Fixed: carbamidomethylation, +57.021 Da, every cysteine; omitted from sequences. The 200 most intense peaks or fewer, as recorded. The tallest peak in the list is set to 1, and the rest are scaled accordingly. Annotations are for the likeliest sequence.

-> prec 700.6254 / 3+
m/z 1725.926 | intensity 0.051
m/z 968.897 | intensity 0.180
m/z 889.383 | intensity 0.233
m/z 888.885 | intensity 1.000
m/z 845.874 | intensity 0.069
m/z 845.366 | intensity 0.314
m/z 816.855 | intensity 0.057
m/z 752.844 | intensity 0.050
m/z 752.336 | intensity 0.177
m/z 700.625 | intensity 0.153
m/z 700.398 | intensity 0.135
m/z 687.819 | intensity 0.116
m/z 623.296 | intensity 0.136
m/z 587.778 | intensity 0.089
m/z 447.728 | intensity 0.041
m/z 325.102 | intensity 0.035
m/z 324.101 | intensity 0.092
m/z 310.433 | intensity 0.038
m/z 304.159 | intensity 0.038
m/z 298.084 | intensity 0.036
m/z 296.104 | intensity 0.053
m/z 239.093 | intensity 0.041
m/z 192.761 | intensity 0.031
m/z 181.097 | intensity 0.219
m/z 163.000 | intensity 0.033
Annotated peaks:
888.885	y17^2
845.366	y16^2
889.383	y17^2 isotope
968.897	y18^2
752.336	y14^2
700.625	prec^3
623.296	y12^2
687.819	y13^2
324.101	b2
587.778	y11^2
845.874	y16^2 isotope
816.855	y15^2
296.104	a2
752.844	y14^2 isotope
304.159	y2
325.102	b2 isotope
Best candidate: YCSGEEEAGGESPAESRER [99%]
Modifications: only the fixed ones
Elemental formula: C82H126N26O37S
Calculated mass: 2098.8498 Da
Precursor mass error: +2.2 ppm
Bond coverage: 9 of 18
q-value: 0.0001
Neutral mass: 2098.854 Da

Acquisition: The study covers Leishmania tarentolae and Trypanosoma cruzi cruzi. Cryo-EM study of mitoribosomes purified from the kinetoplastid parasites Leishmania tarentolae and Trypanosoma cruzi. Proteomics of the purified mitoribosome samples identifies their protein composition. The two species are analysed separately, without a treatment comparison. Enzyme used for proteolysis: trypsin. Spectra from Q Exactive.